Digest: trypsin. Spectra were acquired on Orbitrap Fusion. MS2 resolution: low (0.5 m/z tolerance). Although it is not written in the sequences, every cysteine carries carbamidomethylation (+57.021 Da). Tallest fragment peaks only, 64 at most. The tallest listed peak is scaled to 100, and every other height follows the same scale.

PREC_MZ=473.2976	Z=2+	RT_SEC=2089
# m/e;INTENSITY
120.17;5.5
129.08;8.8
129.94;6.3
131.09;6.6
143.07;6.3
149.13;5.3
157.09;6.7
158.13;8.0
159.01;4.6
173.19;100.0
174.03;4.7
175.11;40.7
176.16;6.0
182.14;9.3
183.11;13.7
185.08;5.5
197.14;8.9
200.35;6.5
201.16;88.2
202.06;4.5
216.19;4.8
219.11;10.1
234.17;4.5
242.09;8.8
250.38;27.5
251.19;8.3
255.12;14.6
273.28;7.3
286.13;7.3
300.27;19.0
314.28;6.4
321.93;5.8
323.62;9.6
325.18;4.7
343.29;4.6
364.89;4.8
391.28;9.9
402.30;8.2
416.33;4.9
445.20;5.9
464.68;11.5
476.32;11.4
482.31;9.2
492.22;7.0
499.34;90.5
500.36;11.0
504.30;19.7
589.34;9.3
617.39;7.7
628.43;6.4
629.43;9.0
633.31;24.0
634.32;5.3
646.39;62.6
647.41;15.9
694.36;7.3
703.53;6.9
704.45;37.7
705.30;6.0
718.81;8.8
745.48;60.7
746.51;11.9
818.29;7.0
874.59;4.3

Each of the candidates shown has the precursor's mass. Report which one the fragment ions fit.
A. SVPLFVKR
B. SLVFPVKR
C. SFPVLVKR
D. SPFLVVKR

Choice B, SLVFPVKR. Count of matched b and y ions: 2 for A, 9 for B, 2 for C and 5 for D.

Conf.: almost certain, 99%
Peaks accounted for: y1 175.11; y3 402.30; y4 499.34; y4²⁺ 250.38; y5 646.39; y5²⁺ 323.62; y6 745.48; b2 201.16; b3 300.27; y1-H2O 157.09; y1-NH3 158.13; y2-NH3 286.13; y4-NH3 482.31; y5-H2O 628.43; y5-NH3 629.43; b2-H2O 183.11; a2 173.19; F immonium 120.17; y4 iso1 500.36; y5 iso1 647.41; y6 iso1 746.51